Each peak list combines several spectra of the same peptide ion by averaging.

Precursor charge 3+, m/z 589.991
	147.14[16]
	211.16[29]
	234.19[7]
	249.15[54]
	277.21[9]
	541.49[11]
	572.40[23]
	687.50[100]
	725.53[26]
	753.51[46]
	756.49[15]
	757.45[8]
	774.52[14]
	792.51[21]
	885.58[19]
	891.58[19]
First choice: EHIPIYITNPMVGRK [0.60]; something else [0.40]
Assigned peaks: [(147.14, "y1+"), (687.50, "y6+"), (753.51, "b6+"), (885.58, "y8-NH3+"), (249.15, "b2-H2O+"), (541.49, "b9++ or b14+++"), (572.40, "b5-H2O+ or y5-H2O+")]

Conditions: The sample under study is from Zea mays. Method used for fragmentation: HCD. Fragment m/z values are accurate only to about 0.5.